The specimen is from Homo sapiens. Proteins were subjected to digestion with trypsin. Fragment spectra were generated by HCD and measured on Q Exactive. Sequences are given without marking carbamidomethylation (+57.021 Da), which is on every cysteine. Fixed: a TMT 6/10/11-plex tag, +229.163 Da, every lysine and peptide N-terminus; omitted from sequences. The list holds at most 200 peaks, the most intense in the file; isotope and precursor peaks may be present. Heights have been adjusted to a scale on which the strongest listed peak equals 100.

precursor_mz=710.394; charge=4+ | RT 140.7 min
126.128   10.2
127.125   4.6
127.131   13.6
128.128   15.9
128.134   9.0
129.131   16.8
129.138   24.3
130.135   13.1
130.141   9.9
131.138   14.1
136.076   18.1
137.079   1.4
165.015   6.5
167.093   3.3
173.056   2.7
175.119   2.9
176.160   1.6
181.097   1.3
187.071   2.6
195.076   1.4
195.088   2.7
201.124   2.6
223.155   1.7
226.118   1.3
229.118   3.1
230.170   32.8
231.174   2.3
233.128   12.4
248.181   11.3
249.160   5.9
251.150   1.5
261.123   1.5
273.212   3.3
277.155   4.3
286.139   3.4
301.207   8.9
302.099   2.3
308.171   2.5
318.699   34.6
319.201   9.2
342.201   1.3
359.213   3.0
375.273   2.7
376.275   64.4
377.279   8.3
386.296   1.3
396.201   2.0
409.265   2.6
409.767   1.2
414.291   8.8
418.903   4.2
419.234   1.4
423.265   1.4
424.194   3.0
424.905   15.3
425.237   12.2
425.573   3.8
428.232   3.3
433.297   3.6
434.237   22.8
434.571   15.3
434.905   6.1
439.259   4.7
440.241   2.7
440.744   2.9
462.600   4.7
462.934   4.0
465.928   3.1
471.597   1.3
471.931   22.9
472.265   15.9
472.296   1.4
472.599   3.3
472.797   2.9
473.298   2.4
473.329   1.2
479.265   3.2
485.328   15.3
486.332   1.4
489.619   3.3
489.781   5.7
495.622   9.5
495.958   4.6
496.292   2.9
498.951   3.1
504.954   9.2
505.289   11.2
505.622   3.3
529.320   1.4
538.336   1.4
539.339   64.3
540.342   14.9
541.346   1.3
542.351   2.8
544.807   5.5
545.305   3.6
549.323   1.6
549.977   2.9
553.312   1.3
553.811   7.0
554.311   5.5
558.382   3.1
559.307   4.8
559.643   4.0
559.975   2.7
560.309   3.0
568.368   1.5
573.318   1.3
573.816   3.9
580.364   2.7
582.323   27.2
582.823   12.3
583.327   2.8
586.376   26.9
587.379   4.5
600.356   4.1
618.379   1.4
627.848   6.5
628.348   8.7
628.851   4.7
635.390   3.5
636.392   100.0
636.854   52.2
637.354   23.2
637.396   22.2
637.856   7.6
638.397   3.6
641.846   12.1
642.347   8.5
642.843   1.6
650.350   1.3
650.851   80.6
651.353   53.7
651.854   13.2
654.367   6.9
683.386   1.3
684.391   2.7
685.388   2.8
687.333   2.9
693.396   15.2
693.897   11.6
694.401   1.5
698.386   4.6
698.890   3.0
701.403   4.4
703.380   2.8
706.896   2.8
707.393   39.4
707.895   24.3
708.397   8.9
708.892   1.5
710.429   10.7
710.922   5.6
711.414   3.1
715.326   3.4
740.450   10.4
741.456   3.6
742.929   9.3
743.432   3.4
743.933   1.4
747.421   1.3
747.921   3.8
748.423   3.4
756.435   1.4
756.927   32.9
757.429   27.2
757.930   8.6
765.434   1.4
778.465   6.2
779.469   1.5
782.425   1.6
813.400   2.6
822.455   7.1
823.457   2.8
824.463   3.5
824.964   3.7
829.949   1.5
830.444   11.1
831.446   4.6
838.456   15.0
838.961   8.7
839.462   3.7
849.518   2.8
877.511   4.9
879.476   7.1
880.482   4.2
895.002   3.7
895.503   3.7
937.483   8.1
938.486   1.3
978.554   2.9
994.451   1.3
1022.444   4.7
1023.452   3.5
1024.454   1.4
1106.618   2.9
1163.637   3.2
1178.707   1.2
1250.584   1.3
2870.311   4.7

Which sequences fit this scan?
1. ALATPGHTQGHLVYLLDGEPYK (confident)

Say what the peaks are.
376.275 = y1 | 539.339 = y2 | 636.392 = y3 | 318.699 = y3++ | 765.434 = y4 | 822.455 = y5 | 937.483 = y6 | 301.207 = b1 | 414.291 = b2 | 485.328 = b3 | 586.376 = b4 | 740.450 = b6 | 877.511 = b7 | 439.259 = b7++ | 978.554 = b8 | 489.781 = b8++ | 1106.618 = b9 | 553.811 = b9++ | 1163.637 = b10 | 582.323 = b10++ | 650.851 = b11++ | 434.237 = b11+++ | 707.393 = b12++ | 471.931 = b12+++ | 756.927 = b13++ | 504.954 = b13+++ | 838.456 = b14++ | 559.307 = b14+++ | 895.002 = b15++ | 618.379 = y3-H2O | 747.421 = y4-H2O | 568.368 = b4-H2O | 544.807 = b9-H2O++ | 573.318 = b10-H2O++ | 641.846 = b11-H2O++ | 698.386 = b12-H2O++ | 747.921 = b13-H2O++ | 829.949 = b14-NH3++ | 273.212 = a1 | 386.296 = a2 | 558.382 = a4 | 849.518 = a7 | 167.093 = internal GH-CO | 173.056 = internal DG | 187.071 = internal GE | 195.088 = internal GH | 201.124 = internal LD-CO | 223.155 = internal HL-CO | 229.118 = internal LD | 233.128 = internal PY-CO | 249.160 = internal YL-CO | 251.150 = internal HL | 261.123 = internal PY | 277.155 = internal YL | 286.139 = internal LDG | 302.099 = internal DGE | 308.171 = internal GHL | 342.201 = internal LLD | 424.194 = internal GHTQ | 136.076 = imm Y | 230.170 = whole tag | 126.128 = reporter ion | 127.125 = reporter ion | 127.131 = reporter ion | 128.128 = reporter ion | 128.134 = reporter ion | 129.131 = reporter ion | 129.138 = reporter ion | 130.135 = reporter ion | 130.141 = reporter ion | 131.138 = reporter ion | 137.079 = imm Y isotope | 231.174 = whole tag isotope | 319.201 = y3++ isotope | 377.279 = y1 isotope | 434.571 = b11+++ isotope | 434.905 = b11+++ 2nd isotope | 472.265 = b12+++ isotope | 472.599 = b12+++ 2nd isotope | 486.332 = b3 isotope | 505.289 = b13+++ isotope | 505.622 = b13+++ 2nd isotope | 540.342 = y2 isotope | 541.346 = y2 2nd isotope | 545.305 = b9-H2O++ isotope | 554.311 = b9++ isotope | 559.643 = b14+++ isotope | 559.975 = b14+++ 2nd isotope | 560.309 = b14+++ 3rd isotope | 582.823 = b10++ isotope | 583.327 = b10++ 2nd isotope | 587.379 = b4 isotope | 637.396 = y3 isotope | 638.397 = y3 2nd isotope | 642.347 = b11-H2O++ isotope | 642.843 = b11-H2O++ 2nd isotope | 651.353 = b11++ isotope | 651.854 = b11++ 2nd isotope | 698.890 = b12-H2O++ isotope | 707.895 = b12++ isotope | 708.397 = b12++ 2nd isotope | 708.892 = b12++ 3rd isotope | 741.456 = b6 isotope | 748.423 = b13-H2O++ isotope | 757.429 = b13++ isotope | 757.930 = b13++ 2nd isotope | 823.457 = y5 isotope | 838.961 = b14++ isotope | 839.462 = b14++ 2nd isotope | 895.503 = b15++ isotope | 938.486 = y6 isotope